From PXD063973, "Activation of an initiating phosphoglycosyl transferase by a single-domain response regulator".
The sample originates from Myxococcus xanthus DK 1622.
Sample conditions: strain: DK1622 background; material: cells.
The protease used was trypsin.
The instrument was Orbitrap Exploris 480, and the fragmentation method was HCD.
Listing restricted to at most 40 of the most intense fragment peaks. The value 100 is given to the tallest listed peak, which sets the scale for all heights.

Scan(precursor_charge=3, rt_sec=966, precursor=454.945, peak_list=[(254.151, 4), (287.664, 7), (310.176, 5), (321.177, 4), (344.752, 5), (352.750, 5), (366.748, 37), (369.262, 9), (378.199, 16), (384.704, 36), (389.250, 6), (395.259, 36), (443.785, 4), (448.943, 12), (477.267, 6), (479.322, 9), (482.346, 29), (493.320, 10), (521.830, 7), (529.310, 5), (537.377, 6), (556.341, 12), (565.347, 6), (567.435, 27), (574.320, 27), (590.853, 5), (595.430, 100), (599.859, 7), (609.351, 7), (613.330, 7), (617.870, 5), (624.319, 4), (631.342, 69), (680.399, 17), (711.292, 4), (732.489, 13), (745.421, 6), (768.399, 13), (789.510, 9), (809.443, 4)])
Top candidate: RVILLHGPVGSSK (99%)
Formula: C61H107N19O16
Intensity explained: 84%
Cleavages seen: 9 of 12
Protein's organism: Myxococcus xanthus
Observed mass: 1361.813 Da
Order not fixed by the main ion series: R1-I3, S12-K13
Ions assigned: 595.43: b5, 631.34: y7, 366.75: b6^2, 384.70: y8^2, 395.26: b7^2, 482.35: b4, 567.44: a5, 574.32: y6, 378.20: y4, 732.49: b6, 768.40: y8, 556.34: b11-H2O^2, 448.94: p-H2O^3, 493.32: b9^2, 369.26: b3, 789.51: b7, 613.33: y7-H2O, 521.83: b10^2, 287.66: y6^2, 599.86: b12-H2O^2, 477.27: y5, 565.35: b11^2, 254.15: int GPV, 321.18: y3, 443.79: b8^2